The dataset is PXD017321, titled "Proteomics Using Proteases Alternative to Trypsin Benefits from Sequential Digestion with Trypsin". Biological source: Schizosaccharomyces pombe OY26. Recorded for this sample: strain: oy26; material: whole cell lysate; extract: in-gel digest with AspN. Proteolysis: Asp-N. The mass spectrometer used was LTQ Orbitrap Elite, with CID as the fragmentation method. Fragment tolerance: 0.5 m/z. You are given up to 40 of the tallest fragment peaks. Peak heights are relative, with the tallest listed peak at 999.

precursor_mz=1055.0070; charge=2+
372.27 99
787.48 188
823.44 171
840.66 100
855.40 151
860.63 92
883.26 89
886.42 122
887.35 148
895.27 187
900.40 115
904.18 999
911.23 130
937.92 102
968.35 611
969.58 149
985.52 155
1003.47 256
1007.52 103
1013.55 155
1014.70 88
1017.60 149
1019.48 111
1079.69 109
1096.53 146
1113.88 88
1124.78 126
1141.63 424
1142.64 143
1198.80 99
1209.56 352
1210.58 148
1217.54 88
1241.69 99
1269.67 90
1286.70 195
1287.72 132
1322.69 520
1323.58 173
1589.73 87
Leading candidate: [Acetyl]-MESLQRLLQGARMGTGMMG, 99%
Modifications: acetylation on the N-terminus
Formula: C85H149N27O27S4
Explained intensity: 73%
Protein: 26S proteasome regulatory subunit rpn11 (rpn11, P41878)
Location: 1-19
Organism: Schizosaccharomyces pombe
Neutral mass: 2107.999 Da
Annotation: 372.27 -> b3-H2O; 787.48 -> b6; 823.44 -> y8-NH3; 860.63 -> y16++; 883.26 -> b7-NH3; 886.42 -> b16++; 900.40 -> b7; 904.18 -> y17++; 911.23 -> y9; 968.35 -> y10; 985.52 -> a8; 1013.55 -> b8; 1014.70 -> b8 isotope; 1017.60 -> b18++; 1096.53 -> y11; 1141.63 -> b9; 1142.64 -> b9 isotope; 1198.80 -> b10; 1209.56 -> y12; 1210.58 -> y12 isotope; 1241.69 -> a11; 1269.67 -> b11; 1322.69 -> y13; 1323.58 -> y13 isotope; 1589.73 -> y15-NH3